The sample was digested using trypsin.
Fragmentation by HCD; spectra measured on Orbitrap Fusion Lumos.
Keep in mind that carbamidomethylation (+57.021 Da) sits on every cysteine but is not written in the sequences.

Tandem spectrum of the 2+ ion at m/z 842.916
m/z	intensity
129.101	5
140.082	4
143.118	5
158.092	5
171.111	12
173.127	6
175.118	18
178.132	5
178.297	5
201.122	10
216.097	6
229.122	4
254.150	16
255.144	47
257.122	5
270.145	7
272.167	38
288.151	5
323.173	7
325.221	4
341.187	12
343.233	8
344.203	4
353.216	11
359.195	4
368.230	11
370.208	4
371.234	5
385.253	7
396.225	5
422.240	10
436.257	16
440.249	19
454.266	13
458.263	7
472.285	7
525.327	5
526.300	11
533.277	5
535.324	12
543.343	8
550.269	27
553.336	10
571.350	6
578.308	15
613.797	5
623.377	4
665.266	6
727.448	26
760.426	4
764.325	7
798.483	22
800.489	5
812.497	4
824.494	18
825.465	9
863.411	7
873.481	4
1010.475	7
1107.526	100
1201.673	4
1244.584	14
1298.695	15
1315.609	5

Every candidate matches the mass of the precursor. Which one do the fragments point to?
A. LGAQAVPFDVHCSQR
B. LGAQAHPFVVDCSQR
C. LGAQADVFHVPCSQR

B = LGAQAHPFVVDCSQR.

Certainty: high, 99%
Matched peaks: y1+ 175.118, y5+ 665.266, y6+ 764.325, y7+ 863.411, y8+ 1010.475, y9+ 1107.526, y10+ 1244.584, y11+ 1315.609, b2+ 171.111, b4+ 370.208, b6+ 578.308, y1-NH3+ 158.092, y10-H2O++ 613.797, a2+ 143.118, GAQ internal 257.122